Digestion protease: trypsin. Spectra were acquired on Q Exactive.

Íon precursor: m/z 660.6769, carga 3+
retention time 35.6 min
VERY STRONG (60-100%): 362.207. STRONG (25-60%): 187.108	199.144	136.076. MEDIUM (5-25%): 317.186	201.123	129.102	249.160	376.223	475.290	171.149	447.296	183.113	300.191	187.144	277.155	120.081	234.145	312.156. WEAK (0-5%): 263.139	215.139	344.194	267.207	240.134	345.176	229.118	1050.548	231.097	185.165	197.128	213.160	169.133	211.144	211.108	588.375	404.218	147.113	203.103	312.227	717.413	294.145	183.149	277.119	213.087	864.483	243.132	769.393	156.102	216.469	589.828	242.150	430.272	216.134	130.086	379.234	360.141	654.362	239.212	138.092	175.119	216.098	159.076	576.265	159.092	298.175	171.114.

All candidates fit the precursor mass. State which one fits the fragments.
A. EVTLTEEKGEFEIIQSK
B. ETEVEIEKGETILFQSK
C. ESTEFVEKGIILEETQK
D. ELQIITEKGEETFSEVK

A, sequence EVTLTEEKGEFEIIQSK. Count of matched b and y ions: 11 for A, 5 for B, 3 for C and 2 for D.

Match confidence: confident
What each peak is: 120.081 -> immonium F; 129.102 -> y(1)-H2O; 130.086 -> y(1)-NH3; 147.113 -> y(1); 201.123 -> a(2); 211.108 -> b(2)-H2O; 216.134 -> y(2)-H2O; 229.118 -> b(2); 234.145 -> y(2); 312.156 -> b(3)-H2O; 344.194 -> y(3)-H2O; 345.176 -> y(3)-NH3; 360.141 -> int TEE; 362.207 -> y(3); 475.290 -> y(4); 588.375 -> y(5); 589.828 -> y(10)^2; 717.413 -> y(6); 769.393 -> y(13)^2; 864.483 -> y(7); 1050.548 -> y(9)